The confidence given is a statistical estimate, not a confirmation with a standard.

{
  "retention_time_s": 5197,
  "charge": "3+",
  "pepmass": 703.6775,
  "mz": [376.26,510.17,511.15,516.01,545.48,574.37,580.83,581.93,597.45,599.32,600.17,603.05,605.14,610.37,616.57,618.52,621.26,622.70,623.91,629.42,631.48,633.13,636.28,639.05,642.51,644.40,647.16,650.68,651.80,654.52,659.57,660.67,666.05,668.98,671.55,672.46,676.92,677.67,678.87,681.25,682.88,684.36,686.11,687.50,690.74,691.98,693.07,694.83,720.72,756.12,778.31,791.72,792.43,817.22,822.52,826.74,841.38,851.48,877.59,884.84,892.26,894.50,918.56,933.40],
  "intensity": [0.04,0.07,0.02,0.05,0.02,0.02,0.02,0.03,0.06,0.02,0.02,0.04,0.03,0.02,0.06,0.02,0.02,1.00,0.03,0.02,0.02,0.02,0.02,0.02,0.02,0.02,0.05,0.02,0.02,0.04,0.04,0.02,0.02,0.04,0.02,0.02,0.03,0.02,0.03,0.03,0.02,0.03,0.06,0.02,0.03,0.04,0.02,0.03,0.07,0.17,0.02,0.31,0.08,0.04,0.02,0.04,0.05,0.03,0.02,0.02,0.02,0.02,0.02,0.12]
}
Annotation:
376.26: y1
599.32: b6
622.70: y15(3+)
756.12: y11(2+)
791.72: y12(2+)
817.22: b8
933.40: y6
Rank 1: DEPSVAAM[Oxidation]VYPFTGDHK[TMT6plex]
Estimated confidence: 99%
Other contenders: n/a
Mods: oxidation on M8 and a TMT 6/10/11-plex tag on K17
Elemental formula: C91[13C]4H142N21[15N]O30S
Calculated mass: 2108.0087 Da
Precursor mass error: +0.9 ppm
Intensity explained: 50%
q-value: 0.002
Source protein: ATP-citrate synthase (ACLY, P53396)
Location: 522-538
Taxon: Homo sapiens
Observed mass: 2108.011 Da

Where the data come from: The sample was prepared from Homo sapiens. Experimental condition: strain: SH-SY5Y; material: cell lysate; extract: streptavidin enrichment of probe-labelled proteins. The digestion used trypsin. Instrument used: Orbitrap Fusion Lumos. Fragmentation used: CID. Low-resolution MS/MS; allow 0.5 m/z on fragment masses.